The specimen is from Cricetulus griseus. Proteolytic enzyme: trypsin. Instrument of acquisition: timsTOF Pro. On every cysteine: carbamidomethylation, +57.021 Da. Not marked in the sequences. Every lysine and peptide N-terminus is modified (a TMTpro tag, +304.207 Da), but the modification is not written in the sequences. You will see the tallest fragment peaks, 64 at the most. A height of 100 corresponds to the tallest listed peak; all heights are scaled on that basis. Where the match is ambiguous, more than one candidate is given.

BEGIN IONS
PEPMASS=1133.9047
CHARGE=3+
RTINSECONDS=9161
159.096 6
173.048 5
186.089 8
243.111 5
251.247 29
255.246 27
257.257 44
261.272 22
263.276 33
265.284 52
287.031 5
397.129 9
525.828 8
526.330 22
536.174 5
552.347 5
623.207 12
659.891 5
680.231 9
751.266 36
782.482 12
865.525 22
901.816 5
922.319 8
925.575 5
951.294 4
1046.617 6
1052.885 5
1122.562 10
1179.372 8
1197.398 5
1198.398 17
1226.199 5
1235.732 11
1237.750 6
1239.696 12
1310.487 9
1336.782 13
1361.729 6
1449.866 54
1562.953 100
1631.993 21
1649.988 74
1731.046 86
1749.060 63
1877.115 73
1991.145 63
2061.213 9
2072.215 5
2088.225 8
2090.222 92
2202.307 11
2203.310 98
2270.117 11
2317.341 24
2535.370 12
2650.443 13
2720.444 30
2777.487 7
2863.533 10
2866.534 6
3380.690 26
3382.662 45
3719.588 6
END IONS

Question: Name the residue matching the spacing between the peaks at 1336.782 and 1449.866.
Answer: Taking the difference yields 113.084, in agreement with leucine or isoleucine (L/I), residue mass 113.084.

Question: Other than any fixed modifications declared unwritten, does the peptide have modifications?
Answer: No, nothing to report.

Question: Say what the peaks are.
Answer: y5 at 536.174 | y6 +S at 623.207 | y7 +G at 680.231 | y8 +A at 751.266 | y10 +GN at 922.319 | y12 +DC at 1197.398 | y13 +I at 1310.487 | b4++ at 526.330 | b6 +PS at 1235.732 | b7 +T at 1336.782 | b8 +L at 1449.866 | b9 +L at 1562.953 | b10 +S at 1649.988 | b11 +V at 1749.060 | b12 +Q at 1877.115 | b13 +N at 1991.145 | b14 +V at 2090.222 | b15 +I at 2203.310 | b17++ +DC at 1239.696 | b18 +G at 2535.370 | b20 +NA at 2720.444 | b21 +G at 2777.487 | y12-H2O at 1179.372 | b7-H2O++ at 659.891 | b10-H2O at 1631.993 | b11-H2O at 1731.046 | b14-H2O at 2072.215 | int. NA at 186.089

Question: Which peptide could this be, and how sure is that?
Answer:
- KGAWPSTLLSVQNVIDCGNAGSCEGGN: confident

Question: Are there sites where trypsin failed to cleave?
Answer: 1 (after K1).